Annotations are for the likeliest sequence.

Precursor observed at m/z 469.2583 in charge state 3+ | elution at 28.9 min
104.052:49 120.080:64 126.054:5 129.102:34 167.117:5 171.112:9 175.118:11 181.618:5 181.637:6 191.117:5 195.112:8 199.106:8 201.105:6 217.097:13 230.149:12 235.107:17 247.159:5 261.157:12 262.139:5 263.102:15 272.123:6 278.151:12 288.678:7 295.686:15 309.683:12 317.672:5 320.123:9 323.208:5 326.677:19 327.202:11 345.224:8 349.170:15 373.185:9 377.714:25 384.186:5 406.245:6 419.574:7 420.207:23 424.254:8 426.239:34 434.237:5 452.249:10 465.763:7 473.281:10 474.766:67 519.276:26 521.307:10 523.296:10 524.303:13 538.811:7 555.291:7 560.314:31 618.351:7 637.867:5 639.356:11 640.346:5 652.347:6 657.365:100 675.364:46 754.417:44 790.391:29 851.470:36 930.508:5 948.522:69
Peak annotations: [(175.118, "y1"), (345.224, "y3"), (473.281, "y4"), (560.314, "y5"), (657.365, "y6"), (754.417, "y7"), (377.714, "y7^2"), (851.470, "y8"), (426.239, "y8^2"), (948.522, "y9"), (474.766, "y9^2"), (538.811, "y10^2"), (637.867, "y12^2"), (555.291, "b5"), (278.151, "b5^2"), (652.347, "b6"), (326.677, "b6^2"), (639.356, "y6-H2O"), (930.508, "y9-H2O"), (465.763, "y9-H2O^2"), (317.672, "b6-H2O^2"), (201.105, "a2"), (167.117, "PP-CO internal"), (171.112, "AV internal"), (195.112, "PP internal"), (199.106, "PT internal"), (230.149, "TK internal"), (323.208, "KPP internal"), (327.202, "PTK internal"), (384.186, "PSQA internal"), (424.254, "PTKP internal"), (521.307, "PTKPP internal"), (104.052, "immonium M")]
Hits:
#1 MPTKPPPPSQAVR	very strong, 99%
Formula: C62H104N18O17S
Calculated mass: 1404.7548 Da
Error: -1.2 ppm
Matched intensity: 59%
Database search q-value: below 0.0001
Residues the ladder does not order: P2-T3, A11-V12

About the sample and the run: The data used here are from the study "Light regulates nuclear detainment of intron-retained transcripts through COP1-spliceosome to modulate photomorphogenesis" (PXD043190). Sample organism: Arabidopsis thaliana. Conditions of this sample: genotype: DCS1 overexpression (YFP tag); treatment: immunoprecipitation bait DCS1 (YFP tag). The proteins underwent trypsin digestion. These are HCD spectra acquired on Orbitrap Fusion.